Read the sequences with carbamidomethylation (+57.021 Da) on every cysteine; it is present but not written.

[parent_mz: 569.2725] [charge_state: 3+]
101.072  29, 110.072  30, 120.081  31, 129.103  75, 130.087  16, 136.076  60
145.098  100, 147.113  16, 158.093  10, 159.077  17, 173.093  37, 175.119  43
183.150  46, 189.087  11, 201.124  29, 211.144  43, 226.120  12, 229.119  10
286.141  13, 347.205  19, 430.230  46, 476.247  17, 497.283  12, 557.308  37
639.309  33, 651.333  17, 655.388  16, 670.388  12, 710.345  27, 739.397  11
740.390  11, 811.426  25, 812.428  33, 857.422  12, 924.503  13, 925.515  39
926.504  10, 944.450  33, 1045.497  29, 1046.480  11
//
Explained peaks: 120.08 [imm F], 136.08 [imm Y], 145.10 [a2], 158.09 [y1-NH3], 159.08 [internal AS], 173.09 [b2], 175.12 [y1], 189.09 [internal ST], 347.21 [y3], 476.25 [y4], 639.31 [y5], 710.35 [y6], 857.42 [y7], 944.45 [y8], 1045.50 [y9]
Best match: TASTGDKTSFAYETAR (0.99)
Chemical formula: C72H112N20O28 | Precursor mass error: +0.1 ppm | Share of listed intensity explained: 44% | Bond coverage: 9 of 15 | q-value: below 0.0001 | Residues the ladder does not order: T1-A2, S3-K7, T14-A15

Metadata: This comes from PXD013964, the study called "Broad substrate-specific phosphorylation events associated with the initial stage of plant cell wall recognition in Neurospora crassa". Sample organism: Neurospora crassa. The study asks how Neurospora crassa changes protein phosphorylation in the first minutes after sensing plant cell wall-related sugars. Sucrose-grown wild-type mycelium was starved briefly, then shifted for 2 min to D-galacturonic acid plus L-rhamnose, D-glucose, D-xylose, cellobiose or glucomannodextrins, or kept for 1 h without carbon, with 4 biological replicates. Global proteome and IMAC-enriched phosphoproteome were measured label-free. The sample: strain: FGSC 2489; genotype: wild type; medium: Vogel's salts, pre-grown on 2% sucrose; treatment: D-xylose; dose: 2 mM; time: 2 minute. For digestion, trypsin was used. Analysis was carried out on Q Exactive.